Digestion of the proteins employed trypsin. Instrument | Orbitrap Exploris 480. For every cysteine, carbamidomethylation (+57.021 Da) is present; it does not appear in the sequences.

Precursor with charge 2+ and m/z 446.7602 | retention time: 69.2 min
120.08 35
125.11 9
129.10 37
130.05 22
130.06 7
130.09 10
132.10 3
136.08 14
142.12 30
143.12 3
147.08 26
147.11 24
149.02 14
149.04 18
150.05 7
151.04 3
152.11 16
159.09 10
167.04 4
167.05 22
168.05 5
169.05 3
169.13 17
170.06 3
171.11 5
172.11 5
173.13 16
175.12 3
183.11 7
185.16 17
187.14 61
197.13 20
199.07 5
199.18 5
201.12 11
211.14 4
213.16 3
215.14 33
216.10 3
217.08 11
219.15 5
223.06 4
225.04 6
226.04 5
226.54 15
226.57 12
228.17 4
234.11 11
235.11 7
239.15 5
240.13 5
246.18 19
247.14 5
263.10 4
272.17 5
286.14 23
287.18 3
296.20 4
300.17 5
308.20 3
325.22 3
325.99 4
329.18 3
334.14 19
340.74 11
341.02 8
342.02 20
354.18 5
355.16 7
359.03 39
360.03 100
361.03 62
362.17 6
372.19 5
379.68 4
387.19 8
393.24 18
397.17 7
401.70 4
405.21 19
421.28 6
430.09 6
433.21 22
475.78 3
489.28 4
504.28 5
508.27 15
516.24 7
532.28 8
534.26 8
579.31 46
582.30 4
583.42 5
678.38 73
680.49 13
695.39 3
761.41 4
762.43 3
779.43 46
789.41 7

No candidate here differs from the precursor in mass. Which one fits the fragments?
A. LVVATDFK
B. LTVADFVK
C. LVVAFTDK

The answer is B.

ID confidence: high
Peaks accounted for:
120.08,F immonium
129.10,y_1-H2O
130.09,y_1-NH3
147.11,y_1
187.14,a_2
197.13,b_2-H2O
215.14,b_2
228.17,y_2-H2O
246.18,y_2
286.14,internal VAD
296.20,b_3-H2O
334.14,internal ADF
362.17,internal DFV
387.19,internal TVAD
393.24,y_3
433.21,internal VADF
508.27,y_4
579.31,y_5
678.38,y_6
761.41,y_7-H2O
779.43,y_7